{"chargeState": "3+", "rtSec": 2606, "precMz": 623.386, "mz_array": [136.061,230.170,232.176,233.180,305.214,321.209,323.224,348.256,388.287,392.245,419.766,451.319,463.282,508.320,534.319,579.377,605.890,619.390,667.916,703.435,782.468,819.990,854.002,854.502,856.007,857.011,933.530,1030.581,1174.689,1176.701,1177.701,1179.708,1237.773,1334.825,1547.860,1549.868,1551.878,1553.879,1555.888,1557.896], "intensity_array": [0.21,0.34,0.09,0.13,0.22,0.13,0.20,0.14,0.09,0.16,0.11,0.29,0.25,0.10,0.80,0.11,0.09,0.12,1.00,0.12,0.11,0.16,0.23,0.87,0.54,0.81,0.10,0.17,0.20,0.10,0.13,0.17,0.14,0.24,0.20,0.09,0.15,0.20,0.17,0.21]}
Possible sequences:
1) (+304.21)-SAAPPQEK(+304.21)K(+304.21) - near certain
Mods: a TMTpro tag on the N-terminus, a TMTpro tag on K8 and a TMTpro tag on K9; Matched intensity: 34%; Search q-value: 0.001; Species: Homo sapiens; Measured neutral mass: 1867.136 Da
Ion assignments:
y1: 451.319
y5: 1237.773
y5^2: 619.390
y6: 1334.825
y6^2: 667.916
y7^2: 703.435
b1: 392.245
b2: 463.282
b3: 534.319
tag ion: 305.214

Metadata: The sample originates from Homo sapiens. Experimental condition: strain: SK-MEL-28; material: melanoma cells. Protein cleavage by trypsin. MS2 spectra: HCD, acquired on Orbitrap Exploris 480.